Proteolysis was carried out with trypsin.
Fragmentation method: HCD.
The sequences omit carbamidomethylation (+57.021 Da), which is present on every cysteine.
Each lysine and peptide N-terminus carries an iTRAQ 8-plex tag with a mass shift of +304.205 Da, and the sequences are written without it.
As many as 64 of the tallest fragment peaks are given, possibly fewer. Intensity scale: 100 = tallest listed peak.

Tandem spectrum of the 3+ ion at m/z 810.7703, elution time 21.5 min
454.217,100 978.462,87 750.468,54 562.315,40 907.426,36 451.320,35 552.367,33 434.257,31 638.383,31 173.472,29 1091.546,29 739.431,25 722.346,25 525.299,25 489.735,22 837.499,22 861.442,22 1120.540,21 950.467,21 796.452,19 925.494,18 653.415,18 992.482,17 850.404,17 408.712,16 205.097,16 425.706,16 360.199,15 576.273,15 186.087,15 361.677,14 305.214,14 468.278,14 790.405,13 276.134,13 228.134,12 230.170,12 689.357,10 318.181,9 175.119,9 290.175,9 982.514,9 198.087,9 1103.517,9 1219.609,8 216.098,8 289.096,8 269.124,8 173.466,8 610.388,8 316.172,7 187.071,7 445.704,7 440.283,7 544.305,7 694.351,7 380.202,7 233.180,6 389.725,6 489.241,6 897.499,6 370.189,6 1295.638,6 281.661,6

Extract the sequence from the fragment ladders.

A neutral mass of 2429.289 Da follows from the precursor at m/z 810.7703 with charge 3+.

y ladder, read from the C-terminal end, beginning with water plus a proton (19.018):
y1 451.320: +432.302 = K(+304.21)
y2 552.367: +101.047 = T
y3 653.415: +101.048 = T
y4 750.468: +97.053 = P
y5 837.499: +87.031 = S
Beyond the last y ion, up to the whole peptide (MH+): 1592.80 = a gap that this step does not resolve

With a proton (1.007) as the starting point, the b ladder from the N-terminus reads:
b1 434.257: +433.250 = E with the terminal +304.21
b2 562.315: +128.058 = Q
b3 722.346: +160.031 = C(+57.02)
b4 850.404: +128.058 = Q
b5 907.426: +57.022 = G
b6 978.462: +71.036 = A
b7 1091.546: +113.084 = L/I
b9 1295.638: +204.092 = a gap consistent with F + G

Given the precursor mass, the b ion at 1295.638 and the y ion at 837.499 break bonds that are 298.17 apart: a gap that this step does not resolve

Putting the steps together: EQCQGAL[204.092][298.17]SPTTK. This is not a full sequence. Each L may be isoleucine.

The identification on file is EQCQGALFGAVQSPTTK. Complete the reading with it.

FG weighs 204.090, for the gap of 204.092.
AVQ weighs 298.164, for the gap of 298.17.
The peptide's calculated mass is 2429.283 Da.

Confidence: 99%
Peak annotations: [(978.462, "b6"), (750.468, "y4"), (562.315, "b2"), (907.426, "b5"), (451.320, "y1"), (552.367, "y2"), (434.257, "b1"), (1091.546, "b7"), (722.346, "b3"), (837.499, "y5"), (950.467, "a6"), (653.415, "y3"), (850.404, "b4"), (305.214, "whole tag"), (276.134, "internal FGA"), (228.134, "internal GAV"), (318.181, "internal LFG"), (544.305, "b2-18"), (694.351, "a3"), (1295.638, "b9")]
Probable second peptide in the scan: YGLTGEGQTVQMATLSEGQR (3+, m/z 810.75): y1 175.119, y3 360.199, y4 489.241, b2 525.299, y5 576.273, b3 638.383, y6 689.357, b4 739.431, y7 790.405, b5 796.452, y8 861.442, b6 925.494, b7 982.514, y9 992.482, y10 1120.540, y11 1219.609